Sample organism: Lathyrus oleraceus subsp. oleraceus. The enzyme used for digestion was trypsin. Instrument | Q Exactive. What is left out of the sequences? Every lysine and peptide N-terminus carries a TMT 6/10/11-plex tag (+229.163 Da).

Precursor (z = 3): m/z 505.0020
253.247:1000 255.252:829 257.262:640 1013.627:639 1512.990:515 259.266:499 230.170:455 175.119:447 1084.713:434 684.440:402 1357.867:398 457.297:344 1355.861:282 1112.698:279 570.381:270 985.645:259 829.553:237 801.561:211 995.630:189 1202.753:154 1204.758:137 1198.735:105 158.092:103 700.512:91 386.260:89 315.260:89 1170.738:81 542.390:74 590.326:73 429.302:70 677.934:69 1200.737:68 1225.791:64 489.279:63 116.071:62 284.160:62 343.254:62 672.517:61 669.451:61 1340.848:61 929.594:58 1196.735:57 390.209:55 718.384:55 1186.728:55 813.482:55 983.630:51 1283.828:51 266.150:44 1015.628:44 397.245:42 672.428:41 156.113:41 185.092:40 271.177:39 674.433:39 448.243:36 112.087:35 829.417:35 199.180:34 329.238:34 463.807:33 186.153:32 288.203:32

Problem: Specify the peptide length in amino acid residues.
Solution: Number of residues: 9.

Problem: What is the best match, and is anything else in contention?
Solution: LKEPSVLLR
ID confidence: high

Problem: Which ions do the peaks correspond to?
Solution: 1512.99 -> precursor | 230.17 -> intact tag | 175.12 -> y1 | 1084.71 -> a6 | 684.44 -> y6 | 1112.70 -> b6 | 829.55 -> b3 | 801.56 -> a3 | 995.63 -> b5-H2O | 158.09 -> y1-NH3 | 700.51 -> b2 | 315.26 -> a1 | 1170.74 -> y8 | 1225.79 -> b7 | 284.16 -> internal PSV | 343.25 -> b1 | 672.52 -> a2 | 813.48 -> y7 | 266.15 -> internal PSV-H2O | 397.25 -> internal PSVL | 271.18 -> y2-NH3 | 112.09 -> Imm-R-NH3 | 463.81 -> b4++ | 288.20 -> y2
Apparently also in the isolation window: VGALVQQTVSQR (3+), giving 386.26 -> b2 | 390.21 -> y3 | 457.30 -> b3 | 489.28 -> y4 | 570.38 -> b4 | 590.33 -> y5 | 669.45 -> b5 | 718.38 -> y6